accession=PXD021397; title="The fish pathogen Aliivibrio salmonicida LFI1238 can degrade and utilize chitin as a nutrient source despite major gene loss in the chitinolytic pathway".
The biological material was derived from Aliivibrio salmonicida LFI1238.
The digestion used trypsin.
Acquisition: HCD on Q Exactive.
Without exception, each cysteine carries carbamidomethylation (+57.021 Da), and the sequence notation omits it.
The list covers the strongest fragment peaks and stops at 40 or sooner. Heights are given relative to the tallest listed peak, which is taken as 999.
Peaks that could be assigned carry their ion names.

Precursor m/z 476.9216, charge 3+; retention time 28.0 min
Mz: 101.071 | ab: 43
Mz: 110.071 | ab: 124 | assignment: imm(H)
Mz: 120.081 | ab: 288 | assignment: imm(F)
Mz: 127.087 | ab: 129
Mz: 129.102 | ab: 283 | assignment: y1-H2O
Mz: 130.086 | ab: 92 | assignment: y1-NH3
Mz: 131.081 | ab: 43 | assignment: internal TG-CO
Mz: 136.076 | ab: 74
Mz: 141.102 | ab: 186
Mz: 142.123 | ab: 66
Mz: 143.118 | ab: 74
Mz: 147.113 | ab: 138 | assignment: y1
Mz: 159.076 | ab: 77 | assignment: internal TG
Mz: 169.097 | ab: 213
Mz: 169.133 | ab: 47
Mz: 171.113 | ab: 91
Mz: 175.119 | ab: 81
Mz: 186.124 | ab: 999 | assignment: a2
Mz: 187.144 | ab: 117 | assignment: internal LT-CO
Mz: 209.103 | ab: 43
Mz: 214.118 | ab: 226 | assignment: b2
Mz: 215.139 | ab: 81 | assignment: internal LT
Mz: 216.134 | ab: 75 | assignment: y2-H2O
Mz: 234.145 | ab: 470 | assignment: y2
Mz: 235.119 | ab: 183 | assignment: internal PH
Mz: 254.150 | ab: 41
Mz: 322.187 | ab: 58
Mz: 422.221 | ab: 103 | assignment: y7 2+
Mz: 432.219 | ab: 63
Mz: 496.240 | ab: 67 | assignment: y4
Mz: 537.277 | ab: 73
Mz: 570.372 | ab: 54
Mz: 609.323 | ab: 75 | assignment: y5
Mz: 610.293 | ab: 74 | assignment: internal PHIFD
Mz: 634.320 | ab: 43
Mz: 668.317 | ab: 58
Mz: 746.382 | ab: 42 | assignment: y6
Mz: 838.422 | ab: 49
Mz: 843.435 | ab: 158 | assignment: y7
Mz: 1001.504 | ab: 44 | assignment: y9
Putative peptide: NVLTGTPHIFDSK
ID confidence: 0.99
PTMs: none
Molecular formula: C64H101N17O20
Theoretical neutral mass: 1427.7409 Da
Precursor error: +1.5 ppm
Explained intensity: 72%
Cleavages seen: 8 of 12
Source protein: Membrane protein (VSAL_I0755, B6EH13)
Position in protein: 77-89
Species: Aliivibrio salmonicida
Neutral mass: 1427.743 Da
Order not shown by the fragments: N1-V2, L3-T4, G5-T6, F10-D11